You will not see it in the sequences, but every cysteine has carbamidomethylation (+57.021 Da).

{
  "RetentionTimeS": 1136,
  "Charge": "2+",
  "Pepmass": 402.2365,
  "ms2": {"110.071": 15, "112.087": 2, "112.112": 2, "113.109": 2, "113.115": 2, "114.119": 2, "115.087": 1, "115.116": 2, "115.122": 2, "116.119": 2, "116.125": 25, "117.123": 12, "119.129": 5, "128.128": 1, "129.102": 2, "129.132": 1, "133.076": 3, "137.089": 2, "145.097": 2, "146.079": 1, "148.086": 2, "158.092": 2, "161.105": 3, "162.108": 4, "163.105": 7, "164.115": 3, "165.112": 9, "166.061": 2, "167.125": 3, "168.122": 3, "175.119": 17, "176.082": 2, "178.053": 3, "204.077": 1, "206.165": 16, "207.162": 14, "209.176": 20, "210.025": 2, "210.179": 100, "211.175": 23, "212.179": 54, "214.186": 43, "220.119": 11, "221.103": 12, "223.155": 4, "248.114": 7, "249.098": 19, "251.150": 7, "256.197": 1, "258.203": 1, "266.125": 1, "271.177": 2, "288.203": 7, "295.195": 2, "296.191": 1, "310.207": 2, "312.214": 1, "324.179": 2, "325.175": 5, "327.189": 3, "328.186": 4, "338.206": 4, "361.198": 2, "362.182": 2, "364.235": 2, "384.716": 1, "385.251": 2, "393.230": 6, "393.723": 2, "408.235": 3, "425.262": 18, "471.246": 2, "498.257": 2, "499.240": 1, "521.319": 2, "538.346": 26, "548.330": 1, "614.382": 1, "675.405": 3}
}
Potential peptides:
1. AGHLHLR	moderate
2. AGHHLLR	very low
Observed mass: 802.458 Da
Fragment assignments (best match): immonium H 110.071; immonium R-NH3 112.087; y1-NH3 158.092; y1 175.119; b3-H2O 248.114; b3 266.125; y2-NH3 271.177; y2 288.203; y5²⁺ 338.206; b4-H2O 361.198; precursor-H2O²⁺ 393.230; precursor-NH3²⁺ 393.723; y3-NH3 408.235; y3 425.262; b5-H2O 498.257; y4-NH3 521.319; y4 538.346; y5 675.405

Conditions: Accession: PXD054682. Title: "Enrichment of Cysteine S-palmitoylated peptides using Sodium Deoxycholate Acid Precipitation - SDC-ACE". The study covers Acyrthosiphon pisum and Mus musculus. Conditions of this sample: material: tissue membrane protein fraction (pooled TMT mix of six tissues); tmt channels: kidney, heart, brain, liver, brown adipose tissue, white adipose tissue (2 replicates each), tissue mixture; extract: SDC-ACE enriched de-palmitoylated peptides; method: TMTpro labelling, high pH RP fractionation, Orbitrap Exploris 480, HCD; fraction: high pH fraction 02. The protein sample was treated with trypsin for digestion. Precursor fragmentation: HCD.